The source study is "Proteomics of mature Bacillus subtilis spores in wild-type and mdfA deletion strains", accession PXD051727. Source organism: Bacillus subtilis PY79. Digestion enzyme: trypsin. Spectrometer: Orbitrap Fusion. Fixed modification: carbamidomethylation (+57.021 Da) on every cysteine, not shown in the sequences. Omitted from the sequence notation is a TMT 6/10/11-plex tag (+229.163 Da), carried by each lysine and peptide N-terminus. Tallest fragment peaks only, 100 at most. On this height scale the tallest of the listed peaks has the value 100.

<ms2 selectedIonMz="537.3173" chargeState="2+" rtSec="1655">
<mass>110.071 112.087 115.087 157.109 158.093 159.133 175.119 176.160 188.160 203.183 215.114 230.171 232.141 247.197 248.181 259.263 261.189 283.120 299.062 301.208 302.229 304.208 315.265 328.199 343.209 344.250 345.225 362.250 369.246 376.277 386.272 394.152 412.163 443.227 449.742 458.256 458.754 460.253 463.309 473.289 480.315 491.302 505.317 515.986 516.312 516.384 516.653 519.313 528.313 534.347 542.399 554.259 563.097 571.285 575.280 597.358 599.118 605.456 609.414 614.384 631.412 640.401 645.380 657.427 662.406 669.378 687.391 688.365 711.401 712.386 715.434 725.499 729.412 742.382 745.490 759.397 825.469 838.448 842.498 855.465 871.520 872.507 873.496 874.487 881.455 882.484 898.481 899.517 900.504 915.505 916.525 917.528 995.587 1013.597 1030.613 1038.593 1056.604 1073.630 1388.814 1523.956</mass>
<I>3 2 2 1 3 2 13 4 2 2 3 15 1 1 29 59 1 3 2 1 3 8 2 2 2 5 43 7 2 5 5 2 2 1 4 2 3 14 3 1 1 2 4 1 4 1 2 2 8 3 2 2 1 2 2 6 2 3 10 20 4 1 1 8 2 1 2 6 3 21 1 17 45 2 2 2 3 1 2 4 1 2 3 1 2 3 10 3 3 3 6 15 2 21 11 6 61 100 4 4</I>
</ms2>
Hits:
1. RIDDLGR, 99%
Precursor error: +0.8 ppm
Protein: Stage V sporulation protein T (spoVT, P37554)
Location: 9-15
Organism: Bacillus subtilis
Observed mass: 1072.620 Da
Residues the ladder does not order: none
Peak assignments:
112.087	Imm-R-NH3
157.109	y1-H2O
158.093	y1-NH3
175.119	y1
215.114	y2-NH3
230.171	cleaved tag
232.141	y2
328.199	y3-NH3
345.225	y3
386.272	b1
443.227	y4-NH3
460.253	y4
528.313	prec-H2O++
575.280	y5
597.358	b3-NH3
614.384	b3
688.365	y6
711.401	b4-H2O
712.386	b4-NH3
729.412	b4
825.469	b5-NH3
842.498	b5
871.520	a6
882.484	b6-NH3
899.517	b6
1073.630	prec